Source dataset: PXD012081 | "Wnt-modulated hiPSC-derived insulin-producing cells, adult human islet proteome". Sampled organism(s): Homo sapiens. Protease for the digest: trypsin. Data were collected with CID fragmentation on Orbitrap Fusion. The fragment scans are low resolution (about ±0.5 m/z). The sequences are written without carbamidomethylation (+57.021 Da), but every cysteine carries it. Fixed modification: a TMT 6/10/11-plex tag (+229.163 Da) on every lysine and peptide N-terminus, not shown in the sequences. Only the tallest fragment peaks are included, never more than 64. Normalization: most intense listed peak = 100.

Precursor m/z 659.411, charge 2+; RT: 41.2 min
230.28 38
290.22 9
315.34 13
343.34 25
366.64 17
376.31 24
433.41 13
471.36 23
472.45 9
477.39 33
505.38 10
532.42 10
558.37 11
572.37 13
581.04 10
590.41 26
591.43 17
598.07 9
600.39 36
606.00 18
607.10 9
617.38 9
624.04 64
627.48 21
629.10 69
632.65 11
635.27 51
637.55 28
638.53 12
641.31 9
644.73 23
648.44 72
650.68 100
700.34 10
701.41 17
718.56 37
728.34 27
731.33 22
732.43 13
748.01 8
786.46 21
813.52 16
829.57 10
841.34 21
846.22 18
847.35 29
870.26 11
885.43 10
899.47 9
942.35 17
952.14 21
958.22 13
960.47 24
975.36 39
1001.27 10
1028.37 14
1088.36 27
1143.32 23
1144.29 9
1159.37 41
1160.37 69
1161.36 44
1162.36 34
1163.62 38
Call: IQEQITK (0.55); alternatively LQEQLTK (0.45)
These differ only by I and L, which have the same mass.
Neutral mass: 1316.807 Da
Assignments for the leading candidate: p-H2O 2+ at 650.68 | y4 at 718.56 | b3 at 600.39 | y2 at 477.39 | b4 at 728.34 | y3 at 590.41 | b1 at 343.34 | y1 at 376.31 | b2 at 471.36 | a5 at 813.52 | a1 at 315.34 | a3 at 572.37 | y5-H2O at 829.57 | b2 13C at 472.45